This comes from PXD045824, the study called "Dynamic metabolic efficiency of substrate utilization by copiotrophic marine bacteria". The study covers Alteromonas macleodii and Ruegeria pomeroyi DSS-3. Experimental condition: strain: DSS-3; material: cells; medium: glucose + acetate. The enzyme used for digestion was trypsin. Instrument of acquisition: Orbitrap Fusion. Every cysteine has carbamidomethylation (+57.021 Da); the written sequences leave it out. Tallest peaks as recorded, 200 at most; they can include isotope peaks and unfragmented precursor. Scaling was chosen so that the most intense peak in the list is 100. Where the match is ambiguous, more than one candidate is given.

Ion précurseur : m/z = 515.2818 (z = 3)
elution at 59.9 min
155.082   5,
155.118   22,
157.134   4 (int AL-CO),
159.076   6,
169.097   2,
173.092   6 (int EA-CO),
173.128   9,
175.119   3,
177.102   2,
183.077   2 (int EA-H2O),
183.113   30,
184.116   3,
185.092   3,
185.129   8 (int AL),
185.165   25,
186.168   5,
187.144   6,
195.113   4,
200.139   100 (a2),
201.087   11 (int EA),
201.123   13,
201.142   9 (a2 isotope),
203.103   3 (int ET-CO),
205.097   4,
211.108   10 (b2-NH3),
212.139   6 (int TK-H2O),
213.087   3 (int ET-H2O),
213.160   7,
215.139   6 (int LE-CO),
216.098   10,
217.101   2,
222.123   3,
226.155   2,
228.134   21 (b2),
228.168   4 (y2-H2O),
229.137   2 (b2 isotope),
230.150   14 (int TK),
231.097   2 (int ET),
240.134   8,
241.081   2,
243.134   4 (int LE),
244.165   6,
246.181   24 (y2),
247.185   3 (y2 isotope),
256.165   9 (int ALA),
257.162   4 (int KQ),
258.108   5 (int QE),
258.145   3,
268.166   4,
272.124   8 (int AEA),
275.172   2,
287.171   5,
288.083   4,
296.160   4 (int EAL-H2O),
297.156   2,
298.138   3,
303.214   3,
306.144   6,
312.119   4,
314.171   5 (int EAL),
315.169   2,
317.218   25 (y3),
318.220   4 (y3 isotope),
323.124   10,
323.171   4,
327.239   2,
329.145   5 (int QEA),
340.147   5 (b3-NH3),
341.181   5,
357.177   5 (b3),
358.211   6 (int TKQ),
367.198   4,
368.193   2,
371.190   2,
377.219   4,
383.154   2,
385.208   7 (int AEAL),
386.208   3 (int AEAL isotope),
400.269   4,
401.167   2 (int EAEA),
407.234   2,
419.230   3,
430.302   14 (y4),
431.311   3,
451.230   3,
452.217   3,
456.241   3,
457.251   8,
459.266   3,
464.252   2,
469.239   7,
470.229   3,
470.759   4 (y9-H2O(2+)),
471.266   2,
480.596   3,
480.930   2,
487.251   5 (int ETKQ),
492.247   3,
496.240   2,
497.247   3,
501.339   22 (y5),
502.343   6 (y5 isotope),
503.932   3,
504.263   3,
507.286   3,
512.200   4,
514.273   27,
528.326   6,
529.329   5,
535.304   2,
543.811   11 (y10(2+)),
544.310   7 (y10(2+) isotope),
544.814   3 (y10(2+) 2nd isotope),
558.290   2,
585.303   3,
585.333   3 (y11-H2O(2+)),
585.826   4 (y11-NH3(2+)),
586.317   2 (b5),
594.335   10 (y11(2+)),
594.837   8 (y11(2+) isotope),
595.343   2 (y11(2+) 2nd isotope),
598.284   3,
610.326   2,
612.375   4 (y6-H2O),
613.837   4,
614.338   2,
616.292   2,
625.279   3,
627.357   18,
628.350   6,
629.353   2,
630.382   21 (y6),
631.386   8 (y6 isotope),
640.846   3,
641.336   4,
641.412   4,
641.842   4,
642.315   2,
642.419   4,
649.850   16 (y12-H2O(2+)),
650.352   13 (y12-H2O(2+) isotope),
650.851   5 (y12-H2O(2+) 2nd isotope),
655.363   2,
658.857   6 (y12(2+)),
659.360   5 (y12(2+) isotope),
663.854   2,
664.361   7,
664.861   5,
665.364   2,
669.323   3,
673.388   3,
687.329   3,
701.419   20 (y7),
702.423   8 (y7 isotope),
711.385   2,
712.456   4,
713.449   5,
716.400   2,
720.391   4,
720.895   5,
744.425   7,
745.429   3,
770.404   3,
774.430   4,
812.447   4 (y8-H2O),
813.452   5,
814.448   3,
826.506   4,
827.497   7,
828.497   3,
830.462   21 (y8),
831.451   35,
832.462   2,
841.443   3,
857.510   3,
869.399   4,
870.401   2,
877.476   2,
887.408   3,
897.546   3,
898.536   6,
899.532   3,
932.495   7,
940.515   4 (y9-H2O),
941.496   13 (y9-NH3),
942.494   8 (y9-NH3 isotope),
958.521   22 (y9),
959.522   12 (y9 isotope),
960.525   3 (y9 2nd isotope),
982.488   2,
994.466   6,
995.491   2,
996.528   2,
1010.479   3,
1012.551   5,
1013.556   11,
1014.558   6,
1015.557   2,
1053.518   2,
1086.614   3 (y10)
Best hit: NLETKQEAEALAVK
Posterior probability: 99%
Chemical formula: C66H114N18O24; Theoretical neutral mass: 1542.8253 Da; Error: -1.1 ppm; Intensity explained: 50%; Backbone bonds with an ion: 11 of 13; Source protein: Large ribosomal subunit protein bL9 (rplI, Q5LR48); Position in protein: 58-71; Protein's organism: Ruegeria pomeroyi; Order not fixed by the main ion series: N1-L2, V13-K14